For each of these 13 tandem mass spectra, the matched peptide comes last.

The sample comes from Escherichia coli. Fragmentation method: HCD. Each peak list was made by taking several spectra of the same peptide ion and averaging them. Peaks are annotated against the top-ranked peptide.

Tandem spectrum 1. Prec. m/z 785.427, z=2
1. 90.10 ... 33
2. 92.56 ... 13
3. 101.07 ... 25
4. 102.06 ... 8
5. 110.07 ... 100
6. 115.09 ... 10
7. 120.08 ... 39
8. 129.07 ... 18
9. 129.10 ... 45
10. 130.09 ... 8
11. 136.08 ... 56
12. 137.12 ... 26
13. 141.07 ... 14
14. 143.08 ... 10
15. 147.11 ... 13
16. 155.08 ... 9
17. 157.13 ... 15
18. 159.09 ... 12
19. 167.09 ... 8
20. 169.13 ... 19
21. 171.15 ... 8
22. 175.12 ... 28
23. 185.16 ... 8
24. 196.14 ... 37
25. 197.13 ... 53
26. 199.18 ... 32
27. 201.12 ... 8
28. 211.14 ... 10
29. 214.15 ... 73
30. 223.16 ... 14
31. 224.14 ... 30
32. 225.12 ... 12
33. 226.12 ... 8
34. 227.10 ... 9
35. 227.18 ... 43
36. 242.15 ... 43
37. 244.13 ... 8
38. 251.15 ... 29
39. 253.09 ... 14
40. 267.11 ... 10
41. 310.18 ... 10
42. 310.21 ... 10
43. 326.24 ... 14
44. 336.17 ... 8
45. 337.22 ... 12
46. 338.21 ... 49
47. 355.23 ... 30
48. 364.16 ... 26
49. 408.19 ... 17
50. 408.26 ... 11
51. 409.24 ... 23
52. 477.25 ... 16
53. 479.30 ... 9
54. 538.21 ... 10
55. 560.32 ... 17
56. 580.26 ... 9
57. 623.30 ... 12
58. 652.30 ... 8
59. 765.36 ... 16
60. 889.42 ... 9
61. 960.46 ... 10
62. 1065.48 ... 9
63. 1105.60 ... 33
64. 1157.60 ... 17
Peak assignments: {"y1+": 147.11, "y2+": 310.18, "y4+": 560.32, "y7+": 889.42, "y8+": 960.46, "b2+": 242.15, "b3+": 355.23, "y1-H2O+": 129.10, "y1-NH3+": 130.09, "b2-H2O+": 224.14, "b2-NH3+": 225.12, "b3-H2O+": 337.22, "b3-NH3+": 338.21, "b4-H2O+": 408.26, "b4-NH3+": 409.24, "b5-H2O+": 479.30, "a1+": 101.07, "a2+": 214.15, "internal AA-CO": 115.09, "internal AA": 143.08, "internal LL-CO": 199.18, "internal HL-CO": 223.16, "internal PE": 227.10, "internal LL": 227.18, "internal HL": 251.15, "internal EH": 267.11, "internal PEH": 364.16, "internal PEHL": 477.25, "Imm-E": 102.06, "Imm-H": 110.07, "Imm-Y": 136.08}
Peptide call: QLLAALACPEHLYK - 99%

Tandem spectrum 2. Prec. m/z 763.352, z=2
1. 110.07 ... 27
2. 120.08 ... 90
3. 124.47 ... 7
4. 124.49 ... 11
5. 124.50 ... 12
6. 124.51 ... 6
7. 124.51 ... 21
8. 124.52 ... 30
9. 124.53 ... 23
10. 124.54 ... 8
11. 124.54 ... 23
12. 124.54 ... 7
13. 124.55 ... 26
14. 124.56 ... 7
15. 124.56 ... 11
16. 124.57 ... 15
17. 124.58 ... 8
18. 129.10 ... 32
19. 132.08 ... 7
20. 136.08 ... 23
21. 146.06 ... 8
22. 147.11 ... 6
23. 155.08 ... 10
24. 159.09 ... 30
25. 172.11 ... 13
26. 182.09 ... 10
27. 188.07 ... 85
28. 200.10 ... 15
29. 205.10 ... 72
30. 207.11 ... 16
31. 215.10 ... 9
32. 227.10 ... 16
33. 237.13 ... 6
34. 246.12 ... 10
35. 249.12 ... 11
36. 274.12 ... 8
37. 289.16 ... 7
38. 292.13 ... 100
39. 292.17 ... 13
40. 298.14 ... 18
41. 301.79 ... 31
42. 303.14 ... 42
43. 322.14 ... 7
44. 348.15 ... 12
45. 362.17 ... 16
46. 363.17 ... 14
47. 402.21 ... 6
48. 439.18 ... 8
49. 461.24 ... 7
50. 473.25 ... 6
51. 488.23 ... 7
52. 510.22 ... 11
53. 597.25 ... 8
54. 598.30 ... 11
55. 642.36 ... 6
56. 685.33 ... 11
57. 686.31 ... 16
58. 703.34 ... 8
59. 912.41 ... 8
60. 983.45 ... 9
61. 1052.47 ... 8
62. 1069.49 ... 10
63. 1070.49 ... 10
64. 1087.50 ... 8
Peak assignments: {"y1+": 205.10, "y2+": 292.13, "b2+": 200.10, "b3+": 363.17, "b6+": 703.34, "b10+": 1087.50, "y2-H2O+": 274.12, "b2-H2O+": 182.09, "b4-H2O+": 473.25, "b6-H2O+": 685.33, "b6-NH3+": 686.31, "b8-NH3+": 912.41, "b9-NH3+": 983.45, "b10-H2O+": 1069.49, "a2+": 172.11, "internal PE": 227.10, "internal YK": 292.17, "internal PEA": 298.14, "internal SFS": 322.14, "internal PDPE": 439.18, "internal PDPEA": 510.22, "internal PDPEAS": 597.25, "Imm-F": 120.08, "Imm-Y": 136.08, "Imm-W": 159.09, "b10-H2O+ isotope": 1070.49}
Peptide call: QAYKPDPEASFSW - 99%

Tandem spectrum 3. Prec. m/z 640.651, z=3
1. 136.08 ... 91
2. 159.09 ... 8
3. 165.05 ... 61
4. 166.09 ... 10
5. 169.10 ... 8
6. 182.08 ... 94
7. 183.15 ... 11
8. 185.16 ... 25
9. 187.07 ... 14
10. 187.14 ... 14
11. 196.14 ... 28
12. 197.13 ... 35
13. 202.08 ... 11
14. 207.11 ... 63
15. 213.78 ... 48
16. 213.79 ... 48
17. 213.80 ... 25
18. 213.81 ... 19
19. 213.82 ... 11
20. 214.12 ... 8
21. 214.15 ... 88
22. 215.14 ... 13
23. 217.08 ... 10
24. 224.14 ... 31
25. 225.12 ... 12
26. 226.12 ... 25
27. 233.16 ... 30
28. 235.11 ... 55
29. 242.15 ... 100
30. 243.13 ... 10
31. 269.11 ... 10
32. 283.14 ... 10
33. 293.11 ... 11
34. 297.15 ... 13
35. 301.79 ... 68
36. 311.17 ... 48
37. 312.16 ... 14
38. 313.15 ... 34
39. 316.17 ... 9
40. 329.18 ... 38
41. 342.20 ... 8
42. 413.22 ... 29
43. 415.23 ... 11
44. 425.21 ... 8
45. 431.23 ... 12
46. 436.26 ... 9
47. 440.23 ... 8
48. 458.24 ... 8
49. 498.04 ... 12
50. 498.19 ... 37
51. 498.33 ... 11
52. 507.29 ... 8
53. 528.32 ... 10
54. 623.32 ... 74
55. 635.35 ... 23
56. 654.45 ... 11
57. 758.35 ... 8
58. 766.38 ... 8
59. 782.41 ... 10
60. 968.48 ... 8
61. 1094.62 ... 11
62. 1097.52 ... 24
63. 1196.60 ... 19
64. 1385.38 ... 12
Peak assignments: {"y1+": 182.08, "b4+": 436.26, "b5+": 507.29, "b7+": 635.35, "b8+": 782.41, "b10+": 968.48, "b11+": 1097.52, "b12+": 1196.60, "y2-H2O+": 293.11, "a2+": 183.15, "Imm-Y": 136.08}
Peptide call: PLPQAGAFGEEVIVNSEY - 90%

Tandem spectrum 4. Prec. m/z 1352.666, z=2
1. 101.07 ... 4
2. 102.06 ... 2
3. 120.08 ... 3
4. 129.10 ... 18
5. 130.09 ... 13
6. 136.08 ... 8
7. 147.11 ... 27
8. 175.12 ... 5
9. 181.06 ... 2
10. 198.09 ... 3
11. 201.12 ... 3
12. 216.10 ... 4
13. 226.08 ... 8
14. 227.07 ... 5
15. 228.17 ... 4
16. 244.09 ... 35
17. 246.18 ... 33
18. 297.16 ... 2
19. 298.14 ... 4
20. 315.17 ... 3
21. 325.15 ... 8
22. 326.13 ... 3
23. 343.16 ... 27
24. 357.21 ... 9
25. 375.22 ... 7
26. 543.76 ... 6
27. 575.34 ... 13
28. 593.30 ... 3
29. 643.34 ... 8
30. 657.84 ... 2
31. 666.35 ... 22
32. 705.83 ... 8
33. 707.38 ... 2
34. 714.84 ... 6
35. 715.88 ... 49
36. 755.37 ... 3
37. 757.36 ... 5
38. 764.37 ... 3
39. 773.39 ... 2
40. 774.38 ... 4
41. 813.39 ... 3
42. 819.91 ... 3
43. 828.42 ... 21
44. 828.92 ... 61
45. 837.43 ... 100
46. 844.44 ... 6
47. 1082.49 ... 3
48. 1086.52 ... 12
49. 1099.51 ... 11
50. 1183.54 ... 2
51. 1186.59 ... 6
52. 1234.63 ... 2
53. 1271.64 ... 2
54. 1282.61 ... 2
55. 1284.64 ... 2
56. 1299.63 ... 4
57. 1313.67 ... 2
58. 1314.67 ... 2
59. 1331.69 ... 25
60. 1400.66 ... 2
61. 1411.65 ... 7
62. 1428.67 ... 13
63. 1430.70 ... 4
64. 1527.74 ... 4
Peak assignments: {"y1+": 147.11, "y2+": 246.18, "y3+": 375.22, "y5+": 575.34, "y8+": 844.44, "y11+": 1234.63, "y12+": 1331.69, "y12++": 666.35, "y13++": 715.88, "y14++": 773.39, "y15++": 837.43, "y1-H2O+": 129.10, "y1-NH3+": 130.09, "y2-H2O+": 228.17, "y3-H2O+": 357.21, "y12-H2O+": 1313.67, "y12-NH3+": 1314.67, "y12-NH3++": 657.84, "y13-NH3++": 707.38, "y15-H2O++": 828.42, "y15-NH3++": 828.92, "a1+": 101.07, "internal TV": 201.12, "internal QD-CO": 216.10, "internal QD": 244.09, "internal QDV": 343.16, "Imm-E": 102.06, "Imm-F": 120.08}
Peptide call: QLEQEQM(+15.99)KQDVPSFRPGDTVEVK - 90%

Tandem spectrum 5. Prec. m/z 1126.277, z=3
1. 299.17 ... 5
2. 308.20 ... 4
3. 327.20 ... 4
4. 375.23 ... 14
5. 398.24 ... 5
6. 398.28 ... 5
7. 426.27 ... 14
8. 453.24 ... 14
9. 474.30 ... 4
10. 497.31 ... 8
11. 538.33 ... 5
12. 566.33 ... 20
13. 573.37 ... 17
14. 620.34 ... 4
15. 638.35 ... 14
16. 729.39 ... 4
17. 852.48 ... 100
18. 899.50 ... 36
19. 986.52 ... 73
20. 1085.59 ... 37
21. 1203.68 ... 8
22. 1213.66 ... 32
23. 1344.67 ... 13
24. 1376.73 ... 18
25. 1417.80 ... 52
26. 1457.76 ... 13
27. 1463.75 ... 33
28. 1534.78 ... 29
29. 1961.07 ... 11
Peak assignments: {"y3+": 375.23, "y4+": 474.30, "y5+": 573.37, "y8+": 899.50, "y9+": 986.52, "y10+": 1085.59, "y11+": 1213.66, "y12+": 1376.73, "y13+": 1463.75, "y14+": 1534.78, "b13+": 1417.80, "b7-H2O+": 729.39, "internal NIA": 299.17, "internal VNI": 327.20, "internal VNIA": 398.24, "internal VVNI": 426.27}
Peptide call: Q(-17.03)LVSHKAIMVNGRVVNIASYQVSPNDVVSIR - 90%

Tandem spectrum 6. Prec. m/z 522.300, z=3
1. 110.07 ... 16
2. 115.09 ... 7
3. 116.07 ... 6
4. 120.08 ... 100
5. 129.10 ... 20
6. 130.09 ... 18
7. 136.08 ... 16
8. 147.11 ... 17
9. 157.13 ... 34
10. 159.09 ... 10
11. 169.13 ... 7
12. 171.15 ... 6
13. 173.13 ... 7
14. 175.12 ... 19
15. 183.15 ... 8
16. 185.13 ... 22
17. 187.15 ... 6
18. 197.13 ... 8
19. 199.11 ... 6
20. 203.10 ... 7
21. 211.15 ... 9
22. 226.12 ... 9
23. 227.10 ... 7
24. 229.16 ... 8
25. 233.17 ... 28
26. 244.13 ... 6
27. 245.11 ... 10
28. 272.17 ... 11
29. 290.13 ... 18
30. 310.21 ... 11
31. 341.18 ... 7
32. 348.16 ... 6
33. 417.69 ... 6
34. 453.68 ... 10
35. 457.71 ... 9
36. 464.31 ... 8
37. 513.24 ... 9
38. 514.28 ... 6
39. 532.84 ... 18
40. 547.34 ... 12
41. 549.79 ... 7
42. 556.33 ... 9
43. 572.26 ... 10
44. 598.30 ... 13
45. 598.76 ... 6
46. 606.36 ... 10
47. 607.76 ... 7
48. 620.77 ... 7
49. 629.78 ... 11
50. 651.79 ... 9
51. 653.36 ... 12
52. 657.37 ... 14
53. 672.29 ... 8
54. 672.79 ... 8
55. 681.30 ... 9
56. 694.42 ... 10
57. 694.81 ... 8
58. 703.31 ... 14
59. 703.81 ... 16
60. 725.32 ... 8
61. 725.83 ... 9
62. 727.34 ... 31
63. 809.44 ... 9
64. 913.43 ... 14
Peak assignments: {"y1+": 147.11, "y8++": 464.31, "y9++": 532.84, "y10++": 606.36, "b11++": 653.36, "y1-H2O+": 129.10, "y1-NH3+": 130.09, "Imm-H": 110.07, "Imm-F": 120.08}
Peptide call: Q(-17.03)ELFHLIRVEGIK - 90%

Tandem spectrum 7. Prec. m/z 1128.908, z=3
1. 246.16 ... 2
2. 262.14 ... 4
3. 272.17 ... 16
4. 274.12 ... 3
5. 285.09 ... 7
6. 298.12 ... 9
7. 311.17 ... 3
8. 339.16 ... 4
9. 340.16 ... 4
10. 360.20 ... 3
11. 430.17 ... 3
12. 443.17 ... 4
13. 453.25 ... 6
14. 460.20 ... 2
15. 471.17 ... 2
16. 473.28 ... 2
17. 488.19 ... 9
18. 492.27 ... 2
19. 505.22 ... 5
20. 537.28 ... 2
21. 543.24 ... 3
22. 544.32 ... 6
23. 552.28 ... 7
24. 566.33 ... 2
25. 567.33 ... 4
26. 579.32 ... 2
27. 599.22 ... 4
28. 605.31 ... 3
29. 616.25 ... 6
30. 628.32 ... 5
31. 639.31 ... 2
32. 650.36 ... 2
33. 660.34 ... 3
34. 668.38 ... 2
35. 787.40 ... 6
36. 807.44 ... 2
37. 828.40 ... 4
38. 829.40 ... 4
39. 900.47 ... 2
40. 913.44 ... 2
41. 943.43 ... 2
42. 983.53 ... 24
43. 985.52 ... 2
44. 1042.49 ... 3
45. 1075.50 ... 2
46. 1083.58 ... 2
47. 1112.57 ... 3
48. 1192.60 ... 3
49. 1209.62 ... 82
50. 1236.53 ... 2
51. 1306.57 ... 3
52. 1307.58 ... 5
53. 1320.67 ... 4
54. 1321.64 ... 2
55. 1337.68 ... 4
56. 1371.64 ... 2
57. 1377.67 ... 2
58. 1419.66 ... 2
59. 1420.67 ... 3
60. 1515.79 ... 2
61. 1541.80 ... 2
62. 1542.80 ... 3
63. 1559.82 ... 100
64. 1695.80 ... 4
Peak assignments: {"y2+": 246.16, "y3+": 360.20, "y4+": 473.28, "y5+": 544.32, "y7+": 787.40, "y9+": 983.53, "y9++": 492.27, "y10+": 1112.57, "y11+": 1209.62, "y11++": 605.31, "y12+": 1337.68, "b3+": 339.16, "y11-NH3+": 1192.60, "y12-NH3+": 1320.67, "y12-H2O++": 660.34, "b8-NH3++": 453.25, "a3+": 311.17, "internal DWQ": 430.17, "internal WDW": 488.19, "internal WDWQ": 616.25}
Peptide call: Q(-17.03)NINELVKEAGKPRWDWQPEPVNEALNAR - 90%

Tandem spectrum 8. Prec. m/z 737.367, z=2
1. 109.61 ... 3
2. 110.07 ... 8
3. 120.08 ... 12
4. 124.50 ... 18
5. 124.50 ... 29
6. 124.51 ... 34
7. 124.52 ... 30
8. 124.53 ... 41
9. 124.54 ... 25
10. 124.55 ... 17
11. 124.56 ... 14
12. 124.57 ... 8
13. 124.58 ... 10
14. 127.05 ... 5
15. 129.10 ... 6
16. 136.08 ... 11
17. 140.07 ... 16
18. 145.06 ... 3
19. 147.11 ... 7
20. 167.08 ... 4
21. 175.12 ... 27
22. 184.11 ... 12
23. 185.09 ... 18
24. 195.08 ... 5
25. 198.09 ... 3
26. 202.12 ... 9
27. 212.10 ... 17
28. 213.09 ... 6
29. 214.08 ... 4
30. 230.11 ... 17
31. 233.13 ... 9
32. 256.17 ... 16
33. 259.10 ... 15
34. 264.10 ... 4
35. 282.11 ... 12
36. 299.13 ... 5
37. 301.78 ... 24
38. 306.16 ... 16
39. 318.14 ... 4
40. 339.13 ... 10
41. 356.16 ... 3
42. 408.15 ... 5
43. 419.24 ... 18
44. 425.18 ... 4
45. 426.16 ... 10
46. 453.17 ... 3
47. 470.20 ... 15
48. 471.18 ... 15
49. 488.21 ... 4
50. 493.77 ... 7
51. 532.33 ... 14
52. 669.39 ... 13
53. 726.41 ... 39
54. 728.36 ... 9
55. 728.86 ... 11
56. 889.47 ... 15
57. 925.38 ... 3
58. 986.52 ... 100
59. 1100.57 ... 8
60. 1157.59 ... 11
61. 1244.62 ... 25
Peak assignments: {"y1+": 175.12, "y2+": 306.16, "y3+": 419.24, "y4+": 532.33, "y5+": 669.39, "y6+": 726.41, "y7+": 889.47, "y8+": 986.52, "y8++": 493.77, "y9+": 1100.57, "y10+": 1157.59, "y11+": 1244.62, "b2+": 230.11, "b5+": 488.21, "b2-H2O+": 212.10, "b2-NH3+": 213.09, "b3-H2O+": 299.13, "b4-H2O+": 356.16, "b5-H2O+": 470.20, "b5-NH3+": 471.18, "b9-NH3+": 925.38, "a2+": 202.12, "prec-H2O++": 728.36, "prec-NH3++": 728.86, "internal SG-H2O": 127.05, "internal SG": 145.06, "internal SGN": 259.10, "internal PYG": 318.14, "Imm-H": 110.07, "Imm-Y": 136.08}
Peptide call: QTSGNPYGHIIMR - 99%

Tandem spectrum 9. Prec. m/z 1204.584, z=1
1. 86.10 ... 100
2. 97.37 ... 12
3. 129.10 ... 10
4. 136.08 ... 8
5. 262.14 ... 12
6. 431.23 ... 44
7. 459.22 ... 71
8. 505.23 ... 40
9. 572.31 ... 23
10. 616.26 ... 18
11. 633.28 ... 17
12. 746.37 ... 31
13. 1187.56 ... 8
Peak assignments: {"y2+": 262.14, "y4+": 505.23, "y5+": 633.28, "y6+": 746.37, "b4+": 459.22, "b5+": 572.31, "y1-H2O+": 129.10, "y5-NH3+": 616.26, "a4+": 431.23, "prec-NH3+": 1187.56, "Imm-L/I": 86.10, "Imm-Y": 136.08}
Peptide call: Q(-17.03)AYILQNEDK - 90%

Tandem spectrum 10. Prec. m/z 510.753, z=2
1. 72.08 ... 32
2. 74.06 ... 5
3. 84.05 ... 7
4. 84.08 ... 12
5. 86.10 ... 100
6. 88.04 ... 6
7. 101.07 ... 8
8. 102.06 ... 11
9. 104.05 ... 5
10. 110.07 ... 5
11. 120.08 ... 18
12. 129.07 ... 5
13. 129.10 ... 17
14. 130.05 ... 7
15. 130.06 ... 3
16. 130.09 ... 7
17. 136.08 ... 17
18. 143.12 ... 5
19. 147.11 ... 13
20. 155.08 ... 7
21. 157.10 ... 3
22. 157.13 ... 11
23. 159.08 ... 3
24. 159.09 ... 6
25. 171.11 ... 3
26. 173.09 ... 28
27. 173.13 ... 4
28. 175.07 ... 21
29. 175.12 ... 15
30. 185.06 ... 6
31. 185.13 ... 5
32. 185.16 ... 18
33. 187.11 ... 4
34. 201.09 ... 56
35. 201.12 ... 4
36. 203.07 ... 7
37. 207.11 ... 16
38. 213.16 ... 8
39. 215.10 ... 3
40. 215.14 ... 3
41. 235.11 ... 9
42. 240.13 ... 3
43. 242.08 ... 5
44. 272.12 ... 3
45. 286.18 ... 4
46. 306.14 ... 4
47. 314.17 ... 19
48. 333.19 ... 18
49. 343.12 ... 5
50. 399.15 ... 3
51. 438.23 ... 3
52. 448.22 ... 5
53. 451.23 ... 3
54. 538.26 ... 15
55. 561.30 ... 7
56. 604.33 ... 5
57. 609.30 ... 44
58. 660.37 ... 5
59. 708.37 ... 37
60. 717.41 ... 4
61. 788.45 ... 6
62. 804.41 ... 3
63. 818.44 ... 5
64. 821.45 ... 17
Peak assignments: {"y1+": 147.11, "y2+": 333.19, "y3+": 448.22, "y4+": 561.30, "y5+": 660.37, "y7+": 818.44, "b2+": 203.07, "y1-H2O+": 129.10, "y1-NH3+": 130.09, "b2-H2O+": 185.06, "b3-H2O+": 242.08, "b4-H2O+": 343.12, "a1+": 88.04, "a2+": 175.07, "Imm-V": 72.08, "Imm-T": 74.06, "Imm-K-NH3": 84.08, "Imm-L/I": 86.10, "Imm-W": 159.09}
Peptide call: DSGTVLDWK - 90%

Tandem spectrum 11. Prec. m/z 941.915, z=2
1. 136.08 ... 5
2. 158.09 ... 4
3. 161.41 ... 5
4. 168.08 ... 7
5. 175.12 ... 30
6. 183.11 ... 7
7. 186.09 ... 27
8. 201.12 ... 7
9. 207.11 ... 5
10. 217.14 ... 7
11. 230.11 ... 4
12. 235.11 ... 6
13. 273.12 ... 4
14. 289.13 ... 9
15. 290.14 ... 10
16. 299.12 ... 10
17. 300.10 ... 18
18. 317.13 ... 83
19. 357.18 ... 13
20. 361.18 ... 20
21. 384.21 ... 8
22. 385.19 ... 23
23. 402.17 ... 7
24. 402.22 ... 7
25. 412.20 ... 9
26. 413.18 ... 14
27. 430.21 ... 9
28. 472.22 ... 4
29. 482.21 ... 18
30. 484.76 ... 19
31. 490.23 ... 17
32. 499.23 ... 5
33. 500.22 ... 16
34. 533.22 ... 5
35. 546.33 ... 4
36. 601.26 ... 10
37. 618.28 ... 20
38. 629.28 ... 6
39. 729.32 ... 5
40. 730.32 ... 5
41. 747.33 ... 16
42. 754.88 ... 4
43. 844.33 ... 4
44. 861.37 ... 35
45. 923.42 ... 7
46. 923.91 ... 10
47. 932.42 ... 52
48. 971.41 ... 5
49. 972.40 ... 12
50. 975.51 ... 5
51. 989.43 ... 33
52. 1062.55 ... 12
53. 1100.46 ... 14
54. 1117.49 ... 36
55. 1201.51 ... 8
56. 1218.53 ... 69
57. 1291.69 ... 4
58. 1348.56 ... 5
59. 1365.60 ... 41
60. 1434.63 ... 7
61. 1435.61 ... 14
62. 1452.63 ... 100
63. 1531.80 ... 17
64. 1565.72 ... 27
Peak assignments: {"y1+": 175.12, "y2+": 290.14, "y3+": 361.18, "y4+": 490.23, "y5+": 618.28, "y6+": 747.33, "y7+": 861.37, "y8+": 989.43, "y9+": 1117.49, "y10+": 1218.53, "y11+": 1365.60, "y12+": 1452.63, "y13+": 1565.72, "y1-NH3+": 158.09, "y2-NH3+": 273.12, "y4-H2O+": 472.22, "y5-NH3+": 601.26, "y6-H2O+": 729.32, "y8-NH3+": 972.40, "y9-NH3+": 1100.46, "y10-NH3+": 1201.51, "y12-H2O+": 1434.63, "y12-NH3+": 1435.61, "b3-H2O+": 300.10, "b4-H2O+": 413.18, "b5-H2O+": 500.22, "internal IS-H2O": 183.11, "internal IS": 201.12, "internal SF-CO": 207.11, "internal TQ": 230.11, "internal SF": 235.11}
Peptide call: Q(+0.98)GMISFTQQNEQEADR - 99%

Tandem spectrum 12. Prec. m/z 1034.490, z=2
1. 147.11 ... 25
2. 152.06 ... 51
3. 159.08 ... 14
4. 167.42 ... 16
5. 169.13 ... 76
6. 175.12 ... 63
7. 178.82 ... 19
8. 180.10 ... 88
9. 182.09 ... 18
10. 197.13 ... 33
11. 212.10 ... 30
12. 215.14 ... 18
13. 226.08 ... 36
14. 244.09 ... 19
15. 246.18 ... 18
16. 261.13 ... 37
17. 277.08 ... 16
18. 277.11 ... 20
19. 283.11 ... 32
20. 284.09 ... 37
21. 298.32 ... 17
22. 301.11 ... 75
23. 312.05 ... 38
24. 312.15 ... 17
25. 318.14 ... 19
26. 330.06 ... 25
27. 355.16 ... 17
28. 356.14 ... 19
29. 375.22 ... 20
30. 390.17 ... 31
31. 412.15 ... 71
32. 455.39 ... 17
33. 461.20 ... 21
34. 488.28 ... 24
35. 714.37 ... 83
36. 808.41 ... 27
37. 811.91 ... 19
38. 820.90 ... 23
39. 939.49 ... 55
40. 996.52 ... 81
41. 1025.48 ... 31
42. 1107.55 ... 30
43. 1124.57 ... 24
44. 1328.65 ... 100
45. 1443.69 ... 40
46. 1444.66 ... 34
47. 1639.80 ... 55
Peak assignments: {"y1+": 175.12, "y4+": 488.28, "y6+": 714.37, "y8+": 939.49, "y9+": 996.52, "y10+": 1124.57, "y12+": 1328.65, "y13+": 1443.69, "y15+": 1639.80, "b2+": 244.09, "b3+": 301.11, "y10-NH3+": 1107.55, "b2-H2O+": 226.08, "b3-H2O+": 283.11, "b3-NH3+": 284.09, "b4-NH3+": 412.15, "prec-H2O++": 1025.48, "internal PV-CO": 169.13, "internal PV": 197.13, "internal PVD": 312.15, "internal QPE": 355.16, "internal PEE": 356.14, "internal GFQG": 390.17}
Peptide call: QN(+0.98)GQPVDGFQGPQPEEAIR - 99%

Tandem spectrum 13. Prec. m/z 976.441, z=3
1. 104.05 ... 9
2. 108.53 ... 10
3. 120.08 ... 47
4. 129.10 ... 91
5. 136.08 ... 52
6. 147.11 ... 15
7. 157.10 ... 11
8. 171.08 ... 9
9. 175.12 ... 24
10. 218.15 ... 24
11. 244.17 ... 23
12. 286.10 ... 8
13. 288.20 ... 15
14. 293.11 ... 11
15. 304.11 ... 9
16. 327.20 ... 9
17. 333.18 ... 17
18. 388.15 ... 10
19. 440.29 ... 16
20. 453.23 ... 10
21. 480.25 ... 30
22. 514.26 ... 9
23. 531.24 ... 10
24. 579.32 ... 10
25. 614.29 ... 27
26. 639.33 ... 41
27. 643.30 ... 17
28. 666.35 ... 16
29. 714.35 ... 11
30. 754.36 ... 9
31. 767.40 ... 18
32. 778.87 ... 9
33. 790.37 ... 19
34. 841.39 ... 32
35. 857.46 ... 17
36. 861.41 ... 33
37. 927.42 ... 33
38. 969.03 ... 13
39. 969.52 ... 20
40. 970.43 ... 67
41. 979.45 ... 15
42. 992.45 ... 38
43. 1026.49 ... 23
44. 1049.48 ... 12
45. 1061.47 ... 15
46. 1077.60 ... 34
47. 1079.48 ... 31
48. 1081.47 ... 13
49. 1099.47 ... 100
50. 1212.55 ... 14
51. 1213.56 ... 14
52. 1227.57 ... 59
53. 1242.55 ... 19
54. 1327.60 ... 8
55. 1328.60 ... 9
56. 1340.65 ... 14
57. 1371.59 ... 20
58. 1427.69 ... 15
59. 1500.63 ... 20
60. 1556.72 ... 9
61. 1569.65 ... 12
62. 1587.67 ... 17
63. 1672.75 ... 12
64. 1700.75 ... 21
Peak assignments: {"y1+": 175.12, "y3+": 453.23, "y5+": 639.33, "y6+": 754.36, "y7+": 841.39, "y8+": 970.43, "y9+": 1099.47, "y10+": 1227.57, "y10++": 614.29, "y11+": 1340.65, "y12+": 1427.69, "y12++": 714.35, "y13+": 1556.72, "y13++": 778.87, "y22++": 1328.60, "b4+": 514.26, "b5+": 643.30, "b6+": 790.37, "b7+": 861.41, "b8+": 992.45, "b9+": 1079.48, "b10+": 1242.55, "b11+": 1371.59, "b12+": 1500.63, "b13+": 1587.67, "b14+": 1700.75, "b16++": 979.45, "y9-H2O+": 1081.47, "b9-H2O+": 1061.47, "b9-H2O++": 531.24, "b13-H2O+": 1569.65, "a14+": 1672.75, "internal YE": 293.11, "Imm-M": 104.05, "Imm-F": 120.08, "Imm-Y": 136.08}
Peptide call: RDLEEFAMSYEESLKEESDSVFMR - 99%